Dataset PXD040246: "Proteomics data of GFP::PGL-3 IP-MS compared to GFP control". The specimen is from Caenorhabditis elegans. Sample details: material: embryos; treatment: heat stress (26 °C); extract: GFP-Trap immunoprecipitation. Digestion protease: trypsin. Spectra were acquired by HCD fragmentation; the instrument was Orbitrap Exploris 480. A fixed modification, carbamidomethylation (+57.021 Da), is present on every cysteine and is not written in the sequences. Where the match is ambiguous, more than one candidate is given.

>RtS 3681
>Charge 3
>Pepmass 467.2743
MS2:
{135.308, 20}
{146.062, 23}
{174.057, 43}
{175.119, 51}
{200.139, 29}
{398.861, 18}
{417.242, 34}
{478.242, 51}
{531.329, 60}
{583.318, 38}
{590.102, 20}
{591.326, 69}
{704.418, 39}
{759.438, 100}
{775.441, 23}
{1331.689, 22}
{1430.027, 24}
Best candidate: NLQNLLILTAMR
Assignment confidence: 0.90
Modified residues: none; Molecular formula: C61H110N18O17S; Precursor error: -0.5 ppm; Species: Caenorhabditis elegans; Measured neutral mass: 1398.801 Da; Residues the ladder does not order: N1-L5, T9-M11
Matched peaks: 175.119 = y1 | 200.139 = a2 | 478.242 = y4 | 583.318 = b5 | 591.326 = y5